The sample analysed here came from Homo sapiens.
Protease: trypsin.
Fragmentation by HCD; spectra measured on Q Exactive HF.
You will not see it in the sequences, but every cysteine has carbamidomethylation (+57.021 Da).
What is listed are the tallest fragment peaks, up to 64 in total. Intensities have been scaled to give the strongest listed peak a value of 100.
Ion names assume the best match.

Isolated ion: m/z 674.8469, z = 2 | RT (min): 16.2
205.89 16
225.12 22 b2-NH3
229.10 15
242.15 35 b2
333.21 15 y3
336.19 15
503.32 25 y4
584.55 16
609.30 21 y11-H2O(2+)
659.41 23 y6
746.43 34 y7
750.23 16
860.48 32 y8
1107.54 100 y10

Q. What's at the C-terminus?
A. Lysine (K).

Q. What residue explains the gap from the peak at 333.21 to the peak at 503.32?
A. Here the gap is 170.11, a match for lysine (K) with acetylation with its residue mass of 170.11.

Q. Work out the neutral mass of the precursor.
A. 1347.679 Da, i.e. (m/z − 1.00728) × 2.

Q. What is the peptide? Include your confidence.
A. IQSCNSGVK(+42.01)SVK [0.98]

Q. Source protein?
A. PHD finger protein 3 (PHF3, Q92576), residues 558 to 569.

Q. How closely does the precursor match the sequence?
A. The mass error is -1.8 ppm, as the calculated m/z is 674.8481.